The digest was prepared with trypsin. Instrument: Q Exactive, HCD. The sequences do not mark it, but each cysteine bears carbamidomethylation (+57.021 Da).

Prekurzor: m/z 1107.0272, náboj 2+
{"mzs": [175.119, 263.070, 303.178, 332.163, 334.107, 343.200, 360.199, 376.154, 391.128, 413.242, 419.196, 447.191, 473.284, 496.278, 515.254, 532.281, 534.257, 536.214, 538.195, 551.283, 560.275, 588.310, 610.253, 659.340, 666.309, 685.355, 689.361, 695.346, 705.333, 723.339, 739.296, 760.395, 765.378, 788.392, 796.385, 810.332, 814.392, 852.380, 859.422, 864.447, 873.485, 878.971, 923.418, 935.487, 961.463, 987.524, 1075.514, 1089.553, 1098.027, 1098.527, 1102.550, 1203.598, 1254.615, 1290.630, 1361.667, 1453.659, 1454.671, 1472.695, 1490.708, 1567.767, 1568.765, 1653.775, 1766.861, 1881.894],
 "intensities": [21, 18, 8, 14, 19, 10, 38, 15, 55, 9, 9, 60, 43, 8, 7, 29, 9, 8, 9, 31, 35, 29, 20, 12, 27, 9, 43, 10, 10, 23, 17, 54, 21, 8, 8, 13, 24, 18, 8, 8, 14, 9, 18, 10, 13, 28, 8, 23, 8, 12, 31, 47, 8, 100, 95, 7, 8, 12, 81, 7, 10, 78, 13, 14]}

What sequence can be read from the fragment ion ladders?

The precursor at m/z 1107.0272 with charge 2+ has a neutral mass of 2212.040 Da.

In the y series, reading runs from the C-terminus and begins at water plus a proton (19.018):
y1 175.119: +156.101 = R
y2 303.178: +128.059 = Q
y3 360.199: +57.021 = G
y4 473.284: +113.085 = L/I
y5 588.310: +115.026 = D
y6 689.361: +101.051 = T
y7 760.395: +71.034 = A
y8 873.485: +113.090 = L/I
y9 987.524: +114.039 = N
y10 1102.550: +115.026 = D
y11 1203.598: +101.048 = T
y12 1290.630: +87.032 = S
y13 1361.667: +71.037 = A
y14 1490.708: +129.041 = E
y15 1653.775: +163.067 = Y
y16 1766.861: +113.086 = L/I
y17 1881.894: +115.033 = D
Spacing between the final y ion and MH+: 331.15 = a gap that this step does not resolve

Here is the b series, read from the N-terminus and starting from a proton (1.007):
b 332.163: +331.156 = a gap that this step does not resolve
b 447.191: +115.028 = D
b 560.275: +113.084 = L/I
b 723.339: +163.064 = Y
b 852.380: +129.041 = E
b 923.418: +71.038 = A
b 1453.659: +530.241 = a gap that this step does not resolve

From these steps alone: [331.156]DLYEASTDNLATDLGQR. L is written for L/I.

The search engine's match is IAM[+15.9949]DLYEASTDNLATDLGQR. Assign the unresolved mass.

331.156 Da is IAM[+15.9949], whose residues add up to 331.157.
Whole peptide: calculated 2212.032 Da, measured 2212.040.

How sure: 0.99
Peaks accounted for:
y1	175.119
int(M[+15.9949]D)	263.070
y2	303.178
b3	332.163
int(AM[+15.9949]D)	334.107
y3	360.199
int(M[+15.9949]DL)	376.154
a4	419.196
b4	447.191
y4	473.284
b5-CH4SO	496.278
a5	532.281
b5	560.275
y5	588.310
b6-CH4SO	659.340
y6	689.361
a6	695.346
b6-H2O	705.333
b6	723.339
y7	760.395
b7	852.380
b8-CH4SO	859.422
y8	873.485
b8	923.418
y9	987.524
parent-H2O^2	1098.027
parent-H2O^2 iso1	1098.527
y10	1102.550
y11	1203.598
y12	1290.630
y13	1361.667
b13	1453.659
b13 iso1	1454.671
y14-H2O	1472.695
y14	1490.708
y15	1653.775
y16	1766.861
y17	1881.894